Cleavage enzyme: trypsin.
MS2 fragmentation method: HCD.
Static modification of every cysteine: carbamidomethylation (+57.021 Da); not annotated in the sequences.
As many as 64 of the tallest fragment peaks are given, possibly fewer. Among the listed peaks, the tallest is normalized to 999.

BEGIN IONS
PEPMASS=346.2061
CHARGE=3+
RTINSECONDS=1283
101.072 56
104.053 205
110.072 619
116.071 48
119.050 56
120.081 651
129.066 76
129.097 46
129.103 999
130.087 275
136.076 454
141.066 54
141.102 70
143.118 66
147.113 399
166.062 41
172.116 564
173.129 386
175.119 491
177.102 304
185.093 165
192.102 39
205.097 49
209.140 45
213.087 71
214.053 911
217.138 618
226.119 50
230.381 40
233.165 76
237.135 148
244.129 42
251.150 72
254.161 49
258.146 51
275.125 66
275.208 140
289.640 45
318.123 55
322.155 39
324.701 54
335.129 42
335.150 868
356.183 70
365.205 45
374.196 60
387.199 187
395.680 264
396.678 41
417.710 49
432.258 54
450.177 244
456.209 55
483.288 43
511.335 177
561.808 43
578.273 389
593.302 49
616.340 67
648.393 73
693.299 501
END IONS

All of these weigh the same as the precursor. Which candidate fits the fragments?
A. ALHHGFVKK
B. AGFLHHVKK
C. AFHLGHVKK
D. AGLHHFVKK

Candidate B. b and y ions matched in the spectrum: 3 for A, 7 for B, 4 for C and 4 for D.

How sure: 0.99
Fragment annotation:
| m/z | ion |
|---|---|
| 129.103 | y1-H2O |
| 120.081 | immonium F |
| 110.072 | immonium H |
| 147.113 | y1 |
| 130.087 | y1-NH3 |
| 511.335 | y4 |
| 275.208 | y2 |
| 129.066 | b2 |
| 648.393 | y5 |
| 374.196 | internal HHV |
| 101.072 | a2 |
| 324.701 | y5++ |
| 483.288 | y8++ |